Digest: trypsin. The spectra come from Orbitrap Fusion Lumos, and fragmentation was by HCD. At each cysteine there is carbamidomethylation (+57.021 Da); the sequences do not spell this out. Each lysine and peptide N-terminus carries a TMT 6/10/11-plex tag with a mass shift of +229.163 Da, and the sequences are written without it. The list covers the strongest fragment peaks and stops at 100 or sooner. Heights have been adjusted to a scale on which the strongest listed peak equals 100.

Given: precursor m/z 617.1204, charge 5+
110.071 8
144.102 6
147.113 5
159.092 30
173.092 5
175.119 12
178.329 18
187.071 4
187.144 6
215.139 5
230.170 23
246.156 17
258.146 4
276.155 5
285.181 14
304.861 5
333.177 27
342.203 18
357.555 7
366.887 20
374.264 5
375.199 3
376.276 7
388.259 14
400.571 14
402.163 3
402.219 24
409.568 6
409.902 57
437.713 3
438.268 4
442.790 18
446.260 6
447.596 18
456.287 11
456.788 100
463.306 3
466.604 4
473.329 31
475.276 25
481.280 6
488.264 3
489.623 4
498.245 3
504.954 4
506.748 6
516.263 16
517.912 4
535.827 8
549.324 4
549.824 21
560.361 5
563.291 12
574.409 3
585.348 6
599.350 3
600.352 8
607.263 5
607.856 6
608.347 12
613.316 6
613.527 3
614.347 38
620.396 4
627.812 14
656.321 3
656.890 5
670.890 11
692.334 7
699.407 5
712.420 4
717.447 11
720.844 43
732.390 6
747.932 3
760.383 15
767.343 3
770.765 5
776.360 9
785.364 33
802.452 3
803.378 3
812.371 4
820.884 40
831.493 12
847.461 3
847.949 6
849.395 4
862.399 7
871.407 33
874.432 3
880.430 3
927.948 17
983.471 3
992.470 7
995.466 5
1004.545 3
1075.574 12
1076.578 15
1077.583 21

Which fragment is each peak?
175.119 y1, 246.156 y2, 375.199 y3, 506.748 y9 2+, 563.291 y10 2+, 627.812 y11 2+, 692.334 y12 2+, 720.844 y13 2+, 820.884 y15 2+, 871.407 y16 2+, 927.948 y17 2+, 992.470 y18 2+, 388.259 b3 2+, 456.788 b4 2+, 304.861 b4 3+, 549.824 b5 2+, 366.887 b5 3+, 614.347 b6 2+, 409.902 b6 3+, 670.890 b7 2+, 447.596 b7 3+, 481.280 b8 3+, 504.954 b9 3+, 767.343 y7-H2O, 995.466 y9-NH3, 776.360 y14-H2O 2+, 812.371 y15-NH3 2+, 862.399 y16-H2O 2+, 983.471 y18-H2O 2+, 747.932 b9-H2O 2+, 173.092 int(TA), 187.071 int(EG), 187.144 int(LT-CO), 215.139 int(LT), 110.071 imm. H, 159.092 imm. W, 230.170 tag ion

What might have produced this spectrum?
{"STKHWELTAEGEEIAREGSHEAR": "firm"}

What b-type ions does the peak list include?
b3, b4, b5, b6, b7, b8 and b9.

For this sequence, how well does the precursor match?
Referenced to the computed m/z of 617.1209, the error is -0.8 ppm.

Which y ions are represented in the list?
y1, y2, y3, y9, y10, y11, y12, y13, y15, y16, y17 and y18.